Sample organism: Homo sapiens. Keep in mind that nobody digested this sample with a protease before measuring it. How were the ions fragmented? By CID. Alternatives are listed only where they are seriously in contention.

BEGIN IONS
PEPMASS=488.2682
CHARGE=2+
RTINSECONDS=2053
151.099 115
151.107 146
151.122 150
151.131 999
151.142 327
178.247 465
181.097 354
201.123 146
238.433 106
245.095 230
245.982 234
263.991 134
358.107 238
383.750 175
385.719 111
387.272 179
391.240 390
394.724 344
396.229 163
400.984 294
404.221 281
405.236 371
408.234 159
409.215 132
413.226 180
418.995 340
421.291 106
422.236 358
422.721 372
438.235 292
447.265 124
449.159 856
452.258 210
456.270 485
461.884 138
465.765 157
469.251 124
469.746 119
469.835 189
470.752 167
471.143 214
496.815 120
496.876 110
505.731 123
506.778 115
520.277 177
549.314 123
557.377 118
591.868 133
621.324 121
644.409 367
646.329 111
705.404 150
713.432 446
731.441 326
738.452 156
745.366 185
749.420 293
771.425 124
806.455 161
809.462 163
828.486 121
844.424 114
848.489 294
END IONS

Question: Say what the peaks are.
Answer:
ion	m/z
y3+	387.272
y5+	557.377
y6+	644.409
y7+	731.441
y8+	828.486
b2+	245.095
b7+	745.366
b8++	422.721
y7-H2O+	713.432
b2-CH4SO+	181.097
prec-CH4SO++	456.270

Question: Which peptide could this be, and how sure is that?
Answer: M(ox)PSSAVRVL (confident)

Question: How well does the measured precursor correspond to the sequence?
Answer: Error in ppm: -0.1 (calculated m/z 488.2682).

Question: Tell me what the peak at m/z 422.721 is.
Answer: What appears at m/z 422.721 is b8++, namely the first 8 residues (MPSSAVRV), charge 2+.

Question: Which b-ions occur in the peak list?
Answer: b2, b7 and b8.